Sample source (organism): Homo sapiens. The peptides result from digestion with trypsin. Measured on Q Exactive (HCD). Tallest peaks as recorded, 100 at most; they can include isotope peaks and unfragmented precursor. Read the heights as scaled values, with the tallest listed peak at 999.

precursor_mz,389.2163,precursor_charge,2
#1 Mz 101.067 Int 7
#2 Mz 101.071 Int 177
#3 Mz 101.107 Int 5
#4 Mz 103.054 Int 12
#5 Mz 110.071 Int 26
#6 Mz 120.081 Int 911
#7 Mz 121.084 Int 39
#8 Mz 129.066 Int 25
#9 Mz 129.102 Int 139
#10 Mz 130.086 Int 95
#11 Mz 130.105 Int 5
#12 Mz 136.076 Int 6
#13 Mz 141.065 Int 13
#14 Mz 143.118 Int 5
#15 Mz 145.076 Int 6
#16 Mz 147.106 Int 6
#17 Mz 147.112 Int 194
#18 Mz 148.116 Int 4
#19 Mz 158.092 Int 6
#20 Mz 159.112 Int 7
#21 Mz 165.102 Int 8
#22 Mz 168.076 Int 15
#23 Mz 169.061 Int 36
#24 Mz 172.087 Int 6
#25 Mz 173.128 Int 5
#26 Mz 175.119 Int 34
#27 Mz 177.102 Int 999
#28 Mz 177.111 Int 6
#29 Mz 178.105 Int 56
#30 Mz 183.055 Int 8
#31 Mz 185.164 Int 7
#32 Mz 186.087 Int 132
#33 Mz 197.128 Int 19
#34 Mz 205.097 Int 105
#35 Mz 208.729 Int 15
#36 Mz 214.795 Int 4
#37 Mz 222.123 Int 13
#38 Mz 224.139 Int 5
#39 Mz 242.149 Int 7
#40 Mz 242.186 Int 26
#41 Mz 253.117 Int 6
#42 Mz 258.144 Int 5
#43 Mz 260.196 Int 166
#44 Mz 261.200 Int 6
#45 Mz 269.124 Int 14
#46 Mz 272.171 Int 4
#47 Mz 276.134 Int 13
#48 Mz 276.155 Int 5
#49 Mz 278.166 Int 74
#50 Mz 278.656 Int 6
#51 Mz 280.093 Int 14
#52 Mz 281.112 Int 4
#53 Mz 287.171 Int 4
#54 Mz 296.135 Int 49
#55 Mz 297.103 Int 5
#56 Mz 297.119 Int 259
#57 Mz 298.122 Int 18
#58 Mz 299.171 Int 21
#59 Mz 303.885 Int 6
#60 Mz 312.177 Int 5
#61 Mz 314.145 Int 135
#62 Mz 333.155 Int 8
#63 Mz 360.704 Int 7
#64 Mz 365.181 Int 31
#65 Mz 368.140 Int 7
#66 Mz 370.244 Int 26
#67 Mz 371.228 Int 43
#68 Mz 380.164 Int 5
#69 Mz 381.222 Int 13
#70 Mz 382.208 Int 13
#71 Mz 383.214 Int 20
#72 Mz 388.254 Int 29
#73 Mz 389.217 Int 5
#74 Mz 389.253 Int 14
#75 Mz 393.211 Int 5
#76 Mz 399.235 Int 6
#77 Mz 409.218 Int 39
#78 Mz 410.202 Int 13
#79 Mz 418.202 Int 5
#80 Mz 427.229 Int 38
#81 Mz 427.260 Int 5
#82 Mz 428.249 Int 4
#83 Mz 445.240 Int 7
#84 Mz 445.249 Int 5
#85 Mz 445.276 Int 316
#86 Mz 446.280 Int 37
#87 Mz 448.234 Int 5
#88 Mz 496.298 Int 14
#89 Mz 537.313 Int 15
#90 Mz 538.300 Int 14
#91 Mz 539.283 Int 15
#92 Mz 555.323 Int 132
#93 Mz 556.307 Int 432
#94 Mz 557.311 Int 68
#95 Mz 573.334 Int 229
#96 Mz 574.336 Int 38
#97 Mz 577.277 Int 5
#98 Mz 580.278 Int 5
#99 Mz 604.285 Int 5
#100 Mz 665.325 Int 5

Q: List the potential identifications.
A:
* GFQGQLK	90%

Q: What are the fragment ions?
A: 147.112 y1, 260.196 y2, 445.276 y4, 573.334 y5, 287.171 y5++, 360.704 y6++, 205.097 b2, 333.155 b3, 129.102 y1-H2O, 130.086 y1-NH3, 242.186 y2-H2O, 370.244 y3-H2O, 371.228 y3-NH3, 428.249 y4-NH3, 556.307 y5-NH3, 278.656 y5-NH3++, 177.102 a2, 389.217 prec++, 158.092 int QG-CO, 186.087 int QG, 242.149 int QL, 276.134 int FQ, 299.171 int GQL, 314.145 int QGQ, 427.229 int QGQL, 101.071 imm Q, 101.107 imm K, 120.081 imm F, 121.084 imm F M+1, 130.105 y1-H2O M+1, 148.116 y1 M+1, 178.105 a2 M+1, 261.200 y2 M+1, 446.280 y4 M+1, 557.311 y5-NH3 M+1, 574.336 y5 M+1

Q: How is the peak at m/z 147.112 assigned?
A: That's y1 at m/z 147.112, in other words the last residue (K), charge 1+.

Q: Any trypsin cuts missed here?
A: No missed cleavages.